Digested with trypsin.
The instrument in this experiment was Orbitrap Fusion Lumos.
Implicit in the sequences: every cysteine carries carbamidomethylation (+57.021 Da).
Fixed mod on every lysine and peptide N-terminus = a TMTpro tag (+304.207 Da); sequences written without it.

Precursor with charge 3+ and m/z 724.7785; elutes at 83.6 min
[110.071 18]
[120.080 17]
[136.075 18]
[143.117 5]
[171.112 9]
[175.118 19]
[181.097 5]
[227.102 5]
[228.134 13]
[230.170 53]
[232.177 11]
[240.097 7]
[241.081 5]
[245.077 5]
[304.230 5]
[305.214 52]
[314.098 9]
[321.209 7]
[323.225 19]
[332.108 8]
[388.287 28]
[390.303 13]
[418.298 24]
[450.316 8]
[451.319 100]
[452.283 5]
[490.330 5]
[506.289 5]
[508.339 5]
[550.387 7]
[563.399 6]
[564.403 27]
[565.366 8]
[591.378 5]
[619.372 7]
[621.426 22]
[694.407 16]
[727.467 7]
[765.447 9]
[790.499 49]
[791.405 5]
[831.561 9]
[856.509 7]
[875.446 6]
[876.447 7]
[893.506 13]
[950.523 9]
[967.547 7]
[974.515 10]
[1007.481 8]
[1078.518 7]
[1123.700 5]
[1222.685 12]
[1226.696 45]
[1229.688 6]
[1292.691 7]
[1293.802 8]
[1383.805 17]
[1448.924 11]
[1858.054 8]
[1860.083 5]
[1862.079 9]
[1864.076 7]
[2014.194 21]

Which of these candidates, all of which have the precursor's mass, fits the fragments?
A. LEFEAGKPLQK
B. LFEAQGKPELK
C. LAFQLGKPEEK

LFEAQGKPELK, option B. b and y ions that find a matching peak: 4 for A, 9 for B and 2 for C.

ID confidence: 0.99
Peak labels: 451.319 y1, 305.214 tag ion, 790.499 y4, 564.403 y2, 418.298 b1, 120.080 immonium F, 694.407 b3, 390.303 a1, 893.506 b5, 950.523 b6, 765.447 b4, 565.366 b2